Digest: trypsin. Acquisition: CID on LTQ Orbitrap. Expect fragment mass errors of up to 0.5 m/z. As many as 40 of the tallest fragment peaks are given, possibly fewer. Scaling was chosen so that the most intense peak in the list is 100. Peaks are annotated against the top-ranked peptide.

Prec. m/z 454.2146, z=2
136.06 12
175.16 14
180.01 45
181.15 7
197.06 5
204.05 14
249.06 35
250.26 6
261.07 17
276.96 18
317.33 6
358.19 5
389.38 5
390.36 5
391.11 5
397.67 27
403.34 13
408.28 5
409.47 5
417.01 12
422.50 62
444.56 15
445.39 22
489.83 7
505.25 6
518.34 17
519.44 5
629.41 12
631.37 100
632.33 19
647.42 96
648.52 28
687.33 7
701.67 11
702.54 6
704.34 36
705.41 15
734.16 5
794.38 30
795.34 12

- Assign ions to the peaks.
  m/z 204.05: y2
m/z 389.38: y4
m/z 518.34: y5
m/z 647.42: y6
m/z 390.36: b3
m/z 704.34: b6
m/z 687.33: b6-NH3
m/z 261.07: b2 or y3
m/z 629.41: y6-H2O or b5-H2O
m/z 445.39: precursor-H2O²⁺
m/z 519.44: y5 13C
m/z 648.52: y6 13C
m/z 705.41: b6 13C

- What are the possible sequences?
  [Acetyl]-M[Oxidation]AEEKGGK
Confidence: 90%
Close rivals: LM[Oxidation]EDLDR (prob. 5%)
More than one sequence is compatible with the scan.